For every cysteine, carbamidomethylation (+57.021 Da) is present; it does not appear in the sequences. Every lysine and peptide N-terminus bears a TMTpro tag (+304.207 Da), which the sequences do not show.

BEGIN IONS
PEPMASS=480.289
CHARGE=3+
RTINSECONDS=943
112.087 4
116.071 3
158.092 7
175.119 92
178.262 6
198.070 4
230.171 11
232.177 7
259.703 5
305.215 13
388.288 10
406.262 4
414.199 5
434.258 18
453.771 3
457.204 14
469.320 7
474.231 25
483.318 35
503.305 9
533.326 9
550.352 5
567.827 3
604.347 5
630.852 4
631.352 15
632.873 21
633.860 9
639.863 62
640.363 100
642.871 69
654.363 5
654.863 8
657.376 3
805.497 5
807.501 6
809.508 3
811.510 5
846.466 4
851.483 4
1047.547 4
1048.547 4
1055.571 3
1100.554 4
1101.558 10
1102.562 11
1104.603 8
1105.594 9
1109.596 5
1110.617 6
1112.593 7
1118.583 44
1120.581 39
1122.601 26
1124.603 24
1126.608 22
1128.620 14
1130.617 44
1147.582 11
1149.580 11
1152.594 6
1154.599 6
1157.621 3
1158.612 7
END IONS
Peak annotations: y(1) = 175.119, b(3) 2+ = 483.318, y(4) = 474.231, b(6) 2+ = 632.873, b(1) = 434.258, y(4)-NH3 = 457.204, tag ion = 305.215, y(6) 2+ = 503.305, b(2) = 533.326, y(1)-NH3 = 158.092, imm. R-NH3 = 112.087, a(1) = 406.262, y(5) 2+ = 453.771
Call: EVKPSDR
Assignment confidence: very likely, 95%
Formula: C50[13C]14H109N13[15N]4O19 | Monoisotopic mass: 1437.8437 Da | Intensity explained: 27% | Bonds covered: 4 of 6 | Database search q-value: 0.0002 | Taxon: Mus musculus | Neutral mass: 1437.845 Da | Order taken from the database: P4-D6

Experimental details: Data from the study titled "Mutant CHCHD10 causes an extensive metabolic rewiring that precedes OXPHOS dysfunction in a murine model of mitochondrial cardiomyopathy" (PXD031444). In terms of species, the sample is from Mus musculus. Sample details: material: heart. The proteins had been digested by trypsin. How were the spectra acquired? On Orbitrap Fusion Lumos, using HCD.